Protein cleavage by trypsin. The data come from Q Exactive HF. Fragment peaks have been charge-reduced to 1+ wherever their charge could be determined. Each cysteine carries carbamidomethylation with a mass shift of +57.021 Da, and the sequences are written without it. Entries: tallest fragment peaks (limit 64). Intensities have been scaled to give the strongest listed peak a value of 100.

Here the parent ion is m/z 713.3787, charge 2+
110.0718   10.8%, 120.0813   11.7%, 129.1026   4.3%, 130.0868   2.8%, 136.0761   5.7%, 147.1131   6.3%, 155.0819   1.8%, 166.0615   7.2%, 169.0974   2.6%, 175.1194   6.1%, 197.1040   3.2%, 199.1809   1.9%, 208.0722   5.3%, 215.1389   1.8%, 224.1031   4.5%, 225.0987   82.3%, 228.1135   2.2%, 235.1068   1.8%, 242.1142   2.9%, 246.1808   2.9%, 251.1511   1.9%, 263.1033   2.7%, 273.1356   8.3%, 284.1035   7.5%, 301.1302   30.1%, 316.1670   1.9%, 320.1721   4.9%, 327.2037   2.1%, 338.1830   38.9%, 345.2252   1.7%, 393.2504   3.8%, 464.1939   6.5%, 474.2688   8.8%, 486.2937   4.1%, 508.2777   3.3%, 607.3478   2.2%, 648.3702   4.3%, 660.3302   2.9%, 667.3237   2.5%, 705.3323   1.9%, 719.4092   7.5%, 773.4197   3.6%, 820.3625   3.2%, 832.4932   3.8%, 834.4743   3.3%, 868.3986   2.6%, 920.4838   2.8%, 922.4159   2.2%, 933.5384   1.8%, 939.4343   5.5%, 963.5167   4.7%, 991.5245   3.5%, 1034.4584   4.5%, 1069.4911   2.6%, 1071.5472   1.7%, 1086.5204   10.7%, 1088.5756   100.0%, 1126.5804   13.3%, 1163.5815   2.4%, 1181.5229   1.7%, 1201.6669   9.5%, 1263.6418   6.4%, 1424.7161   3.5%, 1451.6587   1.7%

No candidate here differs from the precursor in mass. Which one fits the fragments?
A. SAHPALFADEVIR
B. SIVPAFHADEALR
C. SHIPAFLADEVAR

Candidate C, SHIPAFLADEVAR. b and y ions matched to peaks: 1 for A, 2 for B and 11 for C.

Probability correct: 99%
What each peak is: 110.0718 = imm(H), 120.0813 = imm(F), 169.0974 = int(PA), 175.1194 = y1, 197.1040 = a2, 225.0987 = b2, 251.1511 = int(HI), 316.1670 = int(PAF), 320.1721 = b3-H2O, 338.1830 = b3, 345.2252 = y3, 474.2688 = y4, 660.3302 = y6, 773.4197 = y7, 920.4838 = y8, 991.5245 = y9, 1071.5472 = y10-NH3, 1088.5756 = y10, 1201.6669 = y11